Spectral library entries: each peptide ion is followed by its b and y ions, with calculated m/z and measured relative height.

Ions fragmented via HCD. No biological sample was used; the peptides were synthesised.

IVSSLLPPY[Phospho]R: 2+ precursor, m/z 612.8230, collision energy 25
175.1190; 1 [y1+]
213.1598; 10 [b2+]
300.1918; 3 [b3+]
387.2238; 3 [b4+]
500.3079; 13 [b5+]
515.2014; 2 [y3+]
612.2542; 100 [y4+]
613.3920; 7 [b6+]
725.3382; 26 [y5+]
838.4222; 4 [y6+]
925.4543; 5 [y7+]
1012.4863; 23 [y8+]

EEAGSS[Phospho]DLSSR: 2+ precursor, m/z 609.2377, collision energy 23
175.1190; 6 [y1+]
259.0925; 38 [b2+]
262.1510; 13 [y2+]
330.1296; 13 [b3+]
349.1830; 44 [y3+]
387.1510; 2 [b4+]
416.1658; 4 [y7++]
444.6766; 27 [y8++]
462.2671; 13 [y4+]
474.1831; 3 [b5+]
480.1951; 100 [y9++]
544.7164; 5 [y10++]
577.2940; 20 [y5+]
744.2924; 28 [y6+]
756.2084; 2 [b7+]
831.3244; 21 [y7+]
869.2924; 3 [b8+]
888.3459; 54 [y8+]
959.3830; 52 [y9+]

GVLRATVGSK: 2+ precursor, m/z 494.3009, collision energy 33
147.1128; 83 [y1+]
157.0972; 9 [b2+]
234.1448; 41 [y2+]
291.1663; 48 [y3+]
390.2347; 10 [y4+]
416.2560; 12 [y8++]
421.2481; 4 [b9++]
426.2823; 13 [b4+]
465.7902; 3 [y9++]
491.2824; 5 [y5+]
497.3195; 7 [b5+]
562.3195; 12 [y6+]
598.3671; 35 [b6+]
697.4355; 50 [b7+]
718.4206; 7 [y7+]
754.4570; 100 [b8+]
831.5047; 22 [y8+]
841.4890; 74 [b9+]

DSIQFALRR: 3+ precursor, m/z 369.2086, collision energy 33
175.1190; 68 [y1+]
203.0663; 10 [b2+]
258.1743; 5 [y4++]
331.7085; 38 [y5++]
395.7378; 100 [y6++]
452.2798; 49 [y7++]
495.7958; 16 [y8++]
515.3412; 12 [y4+]
662.4097; 13 [y5+]

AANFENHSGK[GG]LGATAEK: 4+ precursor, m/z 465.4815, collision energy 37
143.0815; 36 [b2+]
147.1128; 33 [y1+]
257.1244; 5 [b3+]
276.1554; 26 [y2+]
347.1925; 31 [y3+]
448.2402; 37 [y4+]
519.2773; 19 [y5+]
576.2988; 100 [y6+]
606.8202; 10 [y11++]
663.8417; 3 [y12++]
689.3828; 35 [y7+]
728.3630; 6 [y13++]
801.8972; 4 [y14++]
931.5207; 4 [y8+]
988.5422; 8 [y9+]
1075.5742; 12 [y10+]
1212.6332; 3 [y11+]

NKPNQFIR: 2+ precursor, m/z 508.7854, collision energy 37
175.1190; 11 [y1+]
243.1452; 3 [b2+]
288.2030; 2 [y2+]
387.7165; 5 [y6++]
435.2714; 3 [y3+]
451.7640; 3 [y7++]
563.3300; 4 [y4+]
677.3729; 10 [y5+]
774.4257; 100 [y6+]